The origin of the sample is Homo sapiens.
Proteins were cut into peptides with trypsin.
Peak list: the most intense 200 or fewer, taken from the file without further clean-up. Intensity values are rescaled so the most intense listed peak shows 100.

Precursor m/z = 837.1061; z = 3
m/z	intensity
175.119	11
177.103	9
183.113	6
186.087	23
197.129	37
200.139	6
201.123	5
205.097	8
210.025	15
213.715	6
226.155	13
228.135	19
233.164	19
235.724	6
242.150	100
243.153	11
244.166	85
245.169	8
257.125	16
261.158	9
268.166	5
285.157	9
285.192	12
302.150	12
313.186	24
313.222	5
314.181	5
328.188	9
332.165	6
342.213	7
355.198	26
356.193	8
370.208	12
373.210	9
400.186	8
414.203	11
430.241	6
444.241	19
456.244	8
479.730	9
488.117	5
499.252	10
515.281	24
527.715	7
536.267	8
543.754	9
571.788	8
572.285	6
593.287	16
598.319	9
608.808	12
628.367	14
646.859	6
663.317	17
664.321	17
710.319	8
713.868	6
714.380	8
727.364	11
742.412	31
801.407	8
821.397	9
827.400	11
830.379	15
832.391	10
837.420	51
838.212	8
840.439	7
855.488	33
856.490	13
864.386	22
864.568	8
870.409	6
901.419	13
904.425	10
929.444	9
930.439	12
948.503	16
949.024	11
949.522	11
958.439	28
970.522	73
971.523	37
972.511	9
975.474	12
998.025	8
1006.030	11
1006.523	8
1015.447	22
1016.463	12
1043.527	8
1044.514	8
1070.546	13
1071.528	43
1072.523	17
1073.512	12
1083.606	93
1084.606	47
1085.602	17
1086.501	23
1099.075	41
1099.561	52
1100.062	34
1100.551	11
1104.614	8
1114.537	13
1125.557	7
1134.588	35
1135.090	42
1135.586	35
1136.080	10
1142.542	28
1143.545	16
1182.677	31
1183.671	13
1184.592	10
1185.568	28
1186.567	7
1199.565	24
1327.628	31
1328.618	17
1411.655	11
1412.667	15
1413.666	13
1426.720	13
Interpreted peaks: 244.166 is y2 +PK; 373.210 is y3 +E; 444.241 is y4 +A; 515.281 is y5 +A; 628.367 is y6 +L; 742.412 is y7 +N; 855.488 is y8 +I; 970.522 is y9 +D; 1083.606 is y10 +L; 1182.677 is y11 +V; 948.503 is y18(2+); 1006.030 is y19(2+) +D; 1070.546 is y20(2+) +E; 1099.075 is y21(2+) +G; 1134.588 is y22(2+) +A; 242.150 is b3 +AAV; 313.186 is b4 +A; 370.208 is b5 +G; 499.252 is b6 +E; 827.400 is b9 +DGR; 414.203 is b9(2+); 958.439 is b10 +M; 479.730 is b10(2+); 1071.528 is b11 +I; 536.267 is b11(2+); 1142.542 is b12 +A; 571.788 is b12(2+); 1199.565 is b13 +G; 1327.628 is b14 +Q; 664.321 is b14(2+); 1426.720 is b15 +V; 713.868 is b15(2+); 998.025 is b20(2+); 226.155 is y2-18; 355.198 is y3-18; 646.859 is y12-18(2+); 1125.557 is b12-17; 285.192 is a4; 342.213 is a5; 1043.527 is a11; 186.087 is int GQ; 200.139 is int QV-28; 228.135 is int QV; 257.125 is int AGQ; 285.157 is int GQV; 328.188 is int VLD; 356.193 is int AGQV; 456.244 is int QVLD; 243.153 is b3 13C; 245.169 is y2 13C; 572.285 is b12(2+) 13C; 856.490 is y8 13C; 971.523 is y9 13C; 1006.523 is y19(2+) 13C; 1072.523 is b11 13C; 1084.606 is y10 13C; 1085.602 is y10 13C2; 1135.090 is y22(2+) 13C; 1135.586 is y22(2+) 13C2; 1136.080 is y22(2+) 13C3; 1143.545 is b12 13C; 1183.671 is y11 13C
Match: AAVAGEDGRMIAGQVLDINLAAEPK
Confidence: very strong
Could also be: none
Chemical formula: C107H181N31O36S
Calculated monoisotopic mass: 2508.3006 Da
Mass error: -1.7 ppm
Share of listed intensity explained: 63%
Cleavages seen: 20 of 24
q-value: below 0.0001
Protein: Heterogeneous nuclear ribonucleoproteins C1/C2 (HNRNPC, P07910)
Residues: 65-89
Organism: Homo sapiens
Precursor neutral mass: 2508.296 Da
Stretches of unproven order: A1-V3, G8-R9, P24-K25